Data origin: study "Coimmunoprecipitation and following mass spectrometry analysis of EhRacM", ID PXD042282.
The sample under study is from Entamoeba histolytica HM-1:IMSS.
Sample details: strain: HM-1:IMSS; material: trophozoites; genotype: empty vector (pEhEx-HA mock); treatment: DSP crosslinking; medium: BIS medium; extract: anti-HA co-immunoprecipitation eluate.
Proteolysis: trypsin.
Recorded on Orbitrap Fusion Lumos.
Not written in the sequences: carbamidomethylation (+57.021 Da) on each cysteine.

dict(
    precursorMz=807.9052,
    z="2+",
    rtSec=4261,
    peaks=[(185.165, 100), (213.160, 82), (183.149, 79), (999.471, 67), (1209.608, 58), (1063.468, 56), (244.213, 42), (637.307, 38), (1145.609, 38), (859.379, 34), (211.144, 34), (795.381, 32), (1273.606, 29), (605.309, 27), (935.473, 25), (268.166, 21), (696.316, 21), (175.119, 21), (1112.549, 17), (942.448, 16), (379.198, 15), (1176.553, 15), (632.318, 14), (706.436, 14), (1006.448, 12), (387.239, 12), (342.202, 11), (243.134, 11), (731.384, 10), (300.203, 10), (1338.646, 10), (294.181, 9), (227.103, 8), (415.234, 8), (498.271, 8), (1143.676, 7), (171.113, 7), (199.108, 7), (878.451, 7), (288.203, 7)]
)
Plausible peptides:
1) VLEPLGFYNM(ox)M(ox)LR: 99%
PTMs: oxidation on M10 and oxidation on M11
Backbone bonds with an ion: 9 of 12
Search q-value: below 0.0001
Protein match: Rho GTPase activating protein, putative (EHI_187110, C4LVS8)
Location: 42-54
Order not fixed by the main ion series: V1-L2, N9-M11
Labelled peaks: a2 at 185.165 | b2 at 213.160 | internal PL-CO at 183.149 | y8-CH4SO at 999.471 | y10-CH4SO at 1209.608 | y8 at 1063.468 | y10++ at 637.307 | y6 at 859.379 | internal PL at 211.144 | y6-CH4SO at 795.381 | y10 at 1273.606 | y10-CH4SO++ at 605.309 | internal PLG at 268.166 | y5 at 696.316 | y1 at 175.119 | y9-CH4SO at 1112.549 | y7-CH4SO at 942.448 | y9 at 1176.553 | y5-CH4SO at 632.318 | y7 at 1006.448 | b3 at 342.202 | internal LE at 243.134 | y11-CH4SO at 1338.646 | internal EP at 227.103 | internal PLGF at 415.234 | internal LG at 171.113 | internal EP-CO at 199.108 | y2 at 288.203